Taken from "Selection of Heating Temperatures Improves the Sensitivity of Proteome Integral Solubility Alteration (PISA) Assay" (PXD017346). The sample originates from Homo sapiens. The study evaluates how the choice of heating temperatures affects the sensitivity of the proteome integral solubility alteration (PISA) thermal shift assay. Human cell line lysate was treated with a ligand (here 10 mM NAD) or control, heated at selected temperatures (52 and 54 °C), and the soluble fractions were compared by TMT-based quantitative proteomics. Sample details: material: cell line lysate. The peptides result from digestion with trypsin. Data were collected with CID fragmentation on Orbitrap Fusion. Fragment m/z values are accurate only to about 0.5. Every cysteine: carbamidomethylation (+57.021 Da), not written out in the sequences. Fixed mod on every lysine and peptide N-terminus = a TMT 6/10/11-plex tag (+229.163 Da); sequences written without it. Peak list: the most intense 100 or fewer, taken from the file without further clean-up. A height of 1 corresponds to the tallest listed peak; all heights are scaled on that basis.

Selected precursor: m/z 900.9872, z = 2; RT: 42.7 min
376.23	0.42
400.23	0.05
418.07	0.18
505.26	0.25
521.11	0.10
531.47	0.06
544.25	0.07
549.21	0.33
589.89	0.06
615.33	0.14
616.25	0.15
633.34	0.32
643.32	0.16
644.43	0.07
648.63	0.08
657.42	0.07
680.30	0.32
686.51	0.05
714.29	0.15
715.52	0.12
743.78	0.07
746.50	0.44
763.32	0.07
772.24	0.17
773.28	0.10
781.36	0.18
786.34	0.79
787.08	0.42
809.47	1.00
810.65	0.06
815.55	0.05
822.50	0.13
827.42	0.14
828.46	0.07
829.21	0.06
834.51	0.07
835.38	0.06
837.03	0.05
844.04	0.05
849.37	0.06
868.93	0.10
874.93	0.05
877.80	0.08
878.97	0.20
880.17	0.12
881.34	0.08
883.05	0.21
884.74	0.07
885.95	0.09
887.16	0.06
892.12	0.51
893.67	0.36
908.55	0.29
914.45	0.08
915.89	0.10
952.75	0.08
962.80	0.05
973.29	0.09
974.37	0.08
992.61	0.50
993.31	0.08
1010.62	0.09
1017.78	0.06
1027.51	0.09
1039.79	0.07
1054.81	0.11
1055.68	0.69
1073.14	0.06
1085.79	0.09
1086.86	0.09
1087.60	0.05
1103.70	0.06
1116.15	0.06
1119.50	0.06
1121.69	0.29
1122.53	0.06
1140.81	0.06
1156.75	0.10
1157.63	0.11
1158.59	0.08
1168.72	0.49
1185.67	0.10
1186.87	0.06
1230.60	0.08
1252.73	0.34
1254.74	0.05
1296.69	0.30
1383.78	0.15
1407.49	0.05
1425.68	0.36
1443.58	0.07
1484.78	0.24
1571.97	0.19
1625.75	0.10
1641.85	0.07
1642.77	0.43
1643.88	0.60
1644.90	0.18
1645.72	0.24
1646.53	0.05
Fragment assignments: 376.23 = y1 | 400.23 = b2-H2O | 418.07 = b2 | 505.26 = y2 | 531.47 = b3-H2O | 549.21 = b3 | 615.33 = y3-H2O | 633.34 = y3 | 680.30 = b4 | 746.50 = y4 | 809.47 = b5 | 810.65 = b5 iso1 | 892.12 = parent-H2O++ | 893.67 = y5 | 908.55 = b6 | 992.61 = y6 | 1027.51 = a7 | 1055.68 = b7 | 1103.70 = y7-H2O | 1121.69 = y7 | 1122.53 = y7 iso1 | 1168.72 = b8 | 1252.73 = y8 | 1296.69 = b9 | 1383.78 = y9 | 1425.68 = b10 | 1484.78 = y10
Putative peptide: STMMEVFLQEK
P(correct): 0.99
Also possible: none close
Chemical formula: C74[13C]8H135N15[15N]2O23S2
Monoisotopic mass: 1799.9567 Da
Mass error: +1.7 ppm
Matched intensity: 49%
Backbone bonds with an ion: 10 of 10
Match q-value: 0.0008
Protein: Ubiquitin-associated protein 2-like (UBAP2L, Q14157)
Location: 428-438
Protein's organism: Homo sapiens
Specificity: one end was not made by the enzyme